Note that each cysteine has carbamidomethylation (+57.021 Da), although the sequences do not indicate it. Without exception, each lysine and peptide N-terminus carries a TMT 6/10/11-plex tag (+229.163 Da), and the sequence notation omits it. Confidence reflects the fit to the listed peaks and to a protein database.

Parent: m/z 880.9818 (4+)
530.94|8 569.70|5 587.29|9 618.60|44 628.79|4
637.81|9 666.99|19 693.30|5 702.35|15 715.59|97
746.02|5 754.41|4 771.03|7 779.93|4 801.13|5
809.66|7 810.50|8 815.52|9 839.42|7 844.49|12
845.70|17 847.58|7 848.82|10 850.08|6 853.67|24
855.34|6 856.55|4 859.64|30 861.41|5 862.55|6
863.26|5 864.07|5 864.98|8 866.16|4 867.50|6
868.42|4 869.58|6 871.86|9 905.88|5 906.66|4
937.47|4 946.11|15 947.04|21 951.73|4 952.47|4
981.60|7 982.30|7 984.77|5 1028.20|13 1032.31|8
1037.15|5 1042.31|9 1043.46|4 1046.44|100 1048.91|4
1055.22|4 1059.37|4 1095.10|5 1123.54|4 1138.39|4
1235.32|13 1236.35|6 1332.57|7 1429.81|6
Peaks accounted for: 587.29: y5 | 618.60: y9(2+) | 666.99: y10(2+) | 1429.81: y11 | 715.59: y11(2+) | 815.52: y13(2+) | 530.94: b6(2+) | 637.81: b8(2+) | 702.35: b9(2+) | 853.67: b12(2+) | 1046.44: b16(2+) | 1095.10: b17(2+)
Likeliest peptide: SKGSLEITESQSADAEPPPPPKPDLSR
Confidence: 99%
Mods: only the fixed ones | Theoretical neutral mass: 3519.9029 Da | Explained intensity: 48% | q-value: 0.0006 | Species: Homo sapiens | Neutral mass: 3519.898 Da | Order taken from the database: S1-E6, I7-T8, S10-S12, A13-D14, A15-E16, P19-K22, P23-R27

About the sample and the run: The sample derives from Homo sapiens. Sample conditions: run type: fraction series; material: hiPSC-derived pancreatic endocrine cells and adult pancreatic islets (mixed in TMT pool); extract: basic pH reversed-phase peptide fraction. The enzyme used for digestion was trypsin. Instrument = Orbitrap Fusion; fragmentation = CID. Fragment masses are of low resolution, good to about 0.5 m/z.